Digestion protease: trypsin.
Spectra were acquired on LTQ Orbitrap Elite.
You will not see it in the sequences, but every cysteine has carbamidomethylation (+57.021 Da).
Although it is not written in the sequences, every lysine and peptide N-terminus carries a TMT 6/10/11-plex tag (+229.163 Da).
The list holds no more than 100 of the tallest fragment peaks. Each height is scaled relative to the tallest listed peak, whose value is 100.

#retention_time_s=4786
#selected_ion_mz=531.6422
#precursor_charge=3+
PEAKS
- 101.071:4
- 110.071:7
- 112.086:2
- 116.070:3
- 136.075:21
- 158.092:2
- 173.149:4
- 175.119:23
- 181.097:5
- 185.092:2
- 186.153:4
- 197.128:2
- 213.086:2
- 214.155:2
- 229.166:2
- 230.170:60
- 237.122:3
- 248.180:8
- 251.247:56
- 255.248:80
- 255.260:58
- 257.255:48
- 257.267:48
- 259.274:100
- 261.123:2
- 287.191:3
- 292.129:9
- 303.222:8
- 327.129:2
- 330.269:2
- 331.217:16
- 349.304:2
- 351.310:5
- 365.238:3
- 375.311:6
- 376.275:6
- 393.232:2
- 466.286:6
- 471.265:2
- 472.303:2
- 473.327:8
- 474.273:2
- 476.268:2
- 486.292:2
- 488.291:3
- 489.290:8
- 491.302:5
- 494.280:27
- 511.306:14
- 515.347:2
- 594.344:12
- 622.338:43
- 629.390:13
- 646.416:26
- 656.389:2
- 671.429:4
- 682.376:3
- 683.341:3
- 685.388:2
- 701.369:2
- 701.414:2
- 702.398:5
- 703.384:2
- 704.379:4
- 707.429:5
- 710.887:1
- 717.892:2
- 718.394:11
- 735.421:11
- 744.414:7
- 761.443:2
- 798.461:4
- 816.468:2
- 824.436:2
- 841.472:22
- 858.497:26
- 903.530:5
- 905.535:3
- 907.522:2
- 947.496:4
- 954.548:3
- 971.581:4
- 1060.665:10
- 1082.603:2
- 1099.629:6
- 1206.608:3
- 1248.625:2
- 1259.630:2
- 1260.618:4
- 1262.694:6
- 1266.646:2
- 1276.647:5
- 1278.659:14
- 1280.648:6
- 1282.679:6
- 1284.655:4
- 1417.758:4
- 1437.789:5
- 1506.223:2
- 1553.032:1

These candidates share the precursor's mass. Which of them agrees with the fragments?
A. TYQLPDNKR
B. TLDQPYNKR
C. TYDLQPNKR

A = TYQLPDNKR. How many b and y ions match? 13 for A, 5 for B and 7 for C.

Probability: 99%
Interpreted peaks:
230.170,intact tag
622.338,b3
494.280,b2
858.497,y5
646.416,y3
175.119,y1
841.472,y5-NH3
136.075,imm. Y
331.217,b1
629.390,y3-NH3
594.344,a3
718.394,b4-NH3
735.421,b4
303.222,a1
744.414,y4-NH3
1099.629,y7
466.286,a2
1262.694,y8
707.429,a4
101.071,imm. Q
971.581,y6
947.496,b6
954.548,y6-NH3
112.086,imm. R-NH3
476.268,b2-H2O
761.443,y4
486.292,y6++
158.092,y1-NH3
515.347,y2-NH3
327.129,PDN internal
1082.603,y7-NH3